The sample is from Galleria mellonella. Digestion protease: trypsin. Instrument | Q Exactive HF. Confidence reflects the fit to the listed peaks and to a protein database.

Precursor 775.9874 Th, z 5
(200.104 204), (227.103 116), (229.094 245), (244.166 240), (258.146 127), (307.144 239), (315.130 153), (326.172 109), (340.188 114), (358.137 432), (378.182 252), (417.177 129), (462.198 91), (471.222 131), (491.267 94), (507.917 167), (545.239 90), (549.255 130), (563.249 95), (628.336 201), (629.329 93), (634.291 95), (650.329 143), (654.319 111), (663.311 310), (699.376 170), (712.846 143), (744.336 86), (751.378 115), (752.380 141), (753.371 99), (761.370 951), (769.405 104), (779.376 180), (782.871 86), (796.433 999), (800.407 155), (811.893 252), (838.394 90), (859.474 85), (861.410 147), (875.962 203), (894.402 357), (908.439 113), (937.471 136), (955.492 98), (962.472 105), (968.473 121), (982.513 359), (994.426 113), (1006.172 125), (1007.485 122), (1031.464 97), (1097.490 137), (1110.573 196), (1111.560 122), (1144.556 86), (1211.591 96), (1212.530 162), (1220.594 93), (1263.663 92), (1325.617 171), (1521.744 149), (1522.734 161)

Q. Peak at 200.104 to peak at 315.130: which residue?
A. The gap amounts to 115.026; the matching residue is aspartate (D) at residue mass 115.027.

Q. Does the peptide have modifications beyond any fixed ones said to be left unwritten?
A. Yes - carbamidomethylation on C28 and carbamidomethylation on C35.

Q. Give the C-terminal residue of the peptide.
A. Lysine, i.e. K.

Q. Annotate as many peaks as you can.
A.
y2	307.144
y3	378.182
y4	491.267
y7	800.407
y8	937.471
y9	1097.490
y9^2	549.255
y10	1212.530
y11	1325.617
y11^2	663.311
y12^2	712.846
y13	1521.744
y13^2	761.370
y13^3	507.917
y14^2	811.893
b3	200.104
b4	315.130
b5	462.198
b6	563.249
b7	634.291
b9	861.410
b6-18	545.239
b8-18	744.336

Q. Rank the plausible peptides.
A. GAADFTAQVIVLNHPGQISNGYTPVLDC(+57.02)HTAHIAC(+57.02)K 99%

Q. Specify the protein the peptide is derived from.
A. Elongation factor 1-alpha (LOC113518486, A0A6J1WTP5), residues 336 to 371 (other genes whose proteins hold it: 2).

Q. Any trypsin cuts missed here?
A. There are none.

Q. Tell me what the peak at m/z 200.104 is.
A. The ion b3 accounts for m/z 200.104: the first 3 residues (GAA), charge 1+.